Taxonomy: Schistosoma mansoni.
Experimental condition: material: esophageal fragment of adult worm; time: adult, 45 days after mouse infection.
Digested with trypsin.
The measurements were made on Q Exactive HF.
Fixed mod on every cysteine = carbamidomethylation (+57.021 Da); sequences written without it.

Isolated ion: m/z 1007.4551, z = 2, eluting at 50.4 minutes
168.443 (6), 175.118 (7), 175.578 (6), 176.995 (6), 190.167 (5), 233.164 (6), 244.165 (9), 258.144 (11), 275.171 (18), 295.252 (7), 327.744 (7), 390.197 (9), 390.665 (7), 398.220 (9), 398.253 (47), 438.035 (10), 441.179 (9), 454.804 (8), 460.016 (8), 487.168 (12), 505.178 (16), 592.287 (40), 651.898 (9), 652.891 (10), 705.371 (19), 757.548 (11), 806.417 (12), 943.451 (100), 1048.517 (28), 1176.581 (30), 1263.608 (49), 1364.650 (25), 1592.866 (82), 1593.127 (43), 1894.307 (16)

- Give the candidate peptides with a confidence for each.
  1) LFDCNTSQNQTLGSCLR (99%)

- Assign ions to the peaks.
  175.118  y1
233.164  a2
258.144  int(LGS)
592.287  y5
705.371  y6
806.417  y7
1048.517  y9
1176.581  y10
1263.608  y11
1364.650  y12